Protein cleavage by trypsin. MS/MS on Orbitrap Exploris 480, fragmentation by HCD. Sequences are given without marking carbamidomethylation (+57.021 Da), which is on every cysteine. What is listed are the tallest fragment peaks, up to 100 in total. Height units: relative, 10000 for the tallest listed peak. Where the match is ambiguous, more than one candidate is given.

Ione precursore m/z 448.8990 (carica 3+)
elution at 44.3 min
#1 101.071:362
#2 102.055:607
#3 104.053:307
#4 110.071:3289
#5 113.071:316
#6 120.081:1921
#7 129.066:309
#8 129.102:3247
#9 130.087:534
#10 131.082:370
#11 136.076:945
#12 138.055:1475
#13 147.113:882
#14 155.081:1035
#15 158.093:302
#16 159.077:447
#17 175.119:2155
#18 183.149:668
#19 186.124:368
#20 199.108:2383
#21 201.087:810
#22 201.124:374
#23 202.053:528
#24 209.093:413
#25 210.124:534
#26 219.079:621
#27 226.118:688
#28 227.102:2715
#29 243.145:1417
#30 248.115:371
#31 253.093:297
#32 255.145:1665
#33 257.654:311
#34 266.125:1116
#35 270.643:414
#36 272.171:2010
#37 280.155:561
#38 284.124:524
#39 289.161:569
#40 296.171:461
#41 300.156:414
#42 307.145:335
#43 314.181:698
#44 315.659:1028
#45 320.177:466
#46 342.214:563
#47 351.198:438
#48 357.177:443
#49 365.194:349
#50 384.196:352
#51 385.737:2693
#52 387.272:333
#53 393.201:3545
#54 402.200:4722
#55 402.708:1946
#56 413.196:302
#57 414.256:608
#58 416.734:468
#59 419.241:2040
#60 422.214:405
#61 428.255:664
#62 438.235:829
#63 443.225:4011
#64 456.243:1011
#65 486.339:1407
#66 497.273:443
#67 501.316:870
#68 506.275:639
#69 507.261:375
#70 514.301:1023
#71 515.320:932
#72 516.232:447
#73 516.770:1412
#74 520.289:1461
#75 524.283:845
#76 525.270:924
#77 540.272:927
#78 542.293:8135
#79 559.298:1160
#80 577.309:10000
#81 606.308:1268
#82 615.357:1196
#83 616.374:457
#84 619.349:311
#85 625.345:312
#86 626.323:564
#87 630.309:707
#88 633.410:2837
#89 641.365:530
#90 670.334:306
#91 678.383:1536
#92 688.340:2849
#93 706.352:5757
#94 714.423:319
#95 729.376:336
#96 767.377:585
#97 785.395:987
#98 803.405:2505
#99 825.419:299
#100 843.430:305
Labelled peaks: 175.119 (y_1 +R) | 272.171 (y_2 +P) | 419.241 (y_3 +F) | 210.124 (y_3++) | 520.289 (y_4 +T) | 577.309 (y_5 +G) | 289.161 (y_5++) | 706.352 (y_6 +E) | 803.405 (y_7 +P) | 243.145 (b_2 +NK) | 314.181 (b_3 +A) | 443.225 (b_4 +E) | 542.293 (b_5 +V) | 320.177 (b_6++ +P) | 825.419 (b_8 +EG) | 158.093 (y_1-NH3) | 255.145 (y_2-NH3) | 559.298 (y_5-H2O) | 280.155 (y_5-H2O++) | 688.340 (y_6-H2O) | 785.395 (y_7-H2O) | 393.201 (y_7-H2O++) | 507.261 (y_9-H2O++) | 226.118 (b_2-NH3) | 113.071 (b_2-H2O++) | 296.171 (b_3-H2O) | 524.283 (b_5-H2O) | 525.270 (b_5-NH3) | 514.301 (a_5) | 131.082 (internal GT-CO) | 159.077 (internal GT) | 199.108 (internal PE-CO) | 201.087 (internal AE) | 209.093 (internal PE-H2O) | 227.102 (internal PE) | 284.124 (internal PEG) | 300.156 (internal AEV) | 102.055 (imm E) | 120.081 (imm F)
Interpretation: NKAEVPEGTFPR (0.90)
Mods: none
Elemental formula: C59H93N17O19
Error: -6.1 ppm
Bonds covered: 10 of 11
Observed mass: 1343.675 Da
Order taken from the database: N1-K2
Probably co-isolated: GAHHLNVNVLNR, charge 3, m/z 448.58; its peaks: 129.066 (b_2) | 266.125 (b_3) | 501.316 (y_4) | 615.357 (y_5) | 630.309 (b_6) | 714.423 (y_6) | 729.376 (b_7)